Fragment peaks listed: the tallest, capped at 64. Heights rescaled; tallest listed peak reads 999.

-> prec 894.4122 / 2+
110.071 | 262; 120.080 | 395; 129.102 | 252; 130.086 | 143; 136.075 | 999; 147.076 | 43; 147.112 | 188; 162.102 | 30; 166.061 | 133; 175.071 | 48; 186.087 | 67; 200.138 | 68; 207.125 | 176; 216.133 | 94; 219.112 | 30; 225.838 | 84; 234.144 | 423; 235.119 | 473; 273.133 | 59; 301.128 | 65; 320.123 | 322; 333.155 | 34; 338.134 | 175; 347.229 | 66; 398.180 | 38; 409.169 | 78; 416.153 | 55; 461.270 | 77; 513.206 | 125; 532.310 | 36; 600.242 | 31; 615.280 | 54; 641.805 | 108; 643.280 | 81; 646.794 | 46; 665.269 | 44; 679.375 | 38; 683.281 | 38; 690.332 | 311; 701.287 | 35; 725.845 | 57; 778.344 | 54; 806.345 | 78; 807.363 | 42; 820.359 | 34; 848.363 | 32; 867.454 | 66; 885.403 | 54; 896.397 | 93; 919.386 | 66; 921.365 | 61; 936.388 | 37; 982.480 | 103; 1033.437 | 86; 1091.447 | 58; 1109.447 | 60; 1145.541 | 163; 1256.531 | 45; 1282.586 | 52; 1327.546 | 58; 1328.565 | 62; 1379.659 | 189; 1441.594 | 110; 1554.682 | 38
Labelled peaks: 110.071 immonium H | 120.080 immonium F | 129.102 y1-H2O | 130.086 y1-NH3 | 136.075 immonium Y | 147.076 a2 | 147.112 y1 | 175.071 b2 | 186.087 int(AN) | 207.125 int(PH-CO) | 216.133 y2-H2O | 219.112 int(FA) | 234.144 y2 | 235.119 int(PH) | 273.133 int(HY-CO) | 301.128 int(HY) | 320.123 b3-H2O | 333.155 int(FAN) | 338.134 b3 | 347.229 y3 | 398.180 int(PHY) | 409.169 b4 | 416.153 int(HYD) | 461.270 y4 | 513.206 int(PHYD) | 532.310 y5 | 600.242 int(PHYDS) | 641.805 y11++ | 643.280 b6 | 679.375 y6 | 690.332 y12++ | 701.287 int(PHYDST) | 725.845 y13++ | 778.344 a7 | 806.345 b7 | 867.454 y8 | 885.403 parent-H2O++ | 921.365 b8 | 982.480 y9 | 1091.447 b10-H2O | 1109.447 b10 | 1145.541 y10 | 1256.531 b11 | 1282.586 y11 | 1327.546 b12 | 1379.659 y12 | 1441.594 b13 | 1554.682 b14
Hits:
  SSYAPHYDSTFANISK (99%)
Mods: none
Elemental formula: C80H114N20O27
Calculated monoisotopic mass: 1786.8162 Da
Mass error: -3.6 ppm
Intensity explained: 87%
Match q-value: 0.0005
Protein: Bromodomain-containing protein 7 (BRD7, Q9NPI1)
Location: 408-423
Species: Homo sapiens
Observed mass: 1786.810 Da
Cleavage: one end was not made by the enzyme
Order not shown by the fragments: S9-T10

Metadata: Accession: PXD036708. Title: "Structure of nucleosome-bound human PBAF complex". The sample analysed here came from Homo sapiens. Digested with trypsin. Spectra were acquired by HCD fragmentation; the instrument was Q Exactive.